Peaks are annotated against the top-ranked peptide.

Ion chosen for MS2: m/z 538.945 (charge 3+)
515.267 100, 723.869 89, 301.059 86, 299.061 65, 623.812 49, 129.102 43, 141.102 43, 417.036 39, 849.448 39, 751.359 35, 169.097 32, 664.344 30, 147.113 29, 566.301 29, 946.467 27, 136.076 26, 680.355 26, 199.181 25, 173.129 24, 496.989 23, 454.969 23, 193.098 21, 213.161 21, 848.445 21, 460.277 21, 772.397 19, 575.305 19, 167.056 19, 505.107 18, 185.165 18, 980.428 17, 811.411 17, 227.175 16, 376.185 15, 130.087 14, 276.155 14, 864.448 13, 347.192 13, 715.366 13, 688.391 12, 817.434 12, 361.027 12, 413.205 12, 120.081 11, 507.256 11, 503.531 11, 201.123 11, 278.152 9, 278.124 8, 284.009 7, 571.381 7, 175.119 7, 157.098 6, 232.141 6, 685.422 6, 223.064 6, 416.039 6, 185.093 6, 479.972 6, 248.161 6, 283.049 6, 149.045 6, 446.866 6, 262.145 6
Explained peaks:
147.113 y1 +K
276.155 y2 +E
347.192 y3 +A
460.277 y4 +L
575.305 y5 +D
688.391 y6 +L
817.434 y7 +E
946.467 y8 +E
566.301 y10++ +GK
623.812 y11++ +D
680.355 y12++ +I
723.869 y13++ +S
772.397 y14++ +P
515.267 y14+++
169.097 b2 +AP
129.102 y1-H2O
130.087 y1-NH3
141.102 a2
413.205 int. PSID
Plausible peptides:
1. APSIDGKEELDLAEK [99%]
Molecular formula: C69H115N17O27; Matched intensity: 43%; Cleavages seen: 13 of 14; Protein: Bromodomain-containing protein 8 (BRD8, Q9H0E9); Residues: 385-399; Neutral mass: 1613.813 Da

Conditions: Derived from Homo sapiens. Digested with trypsin. Fragmentation technique: HCD.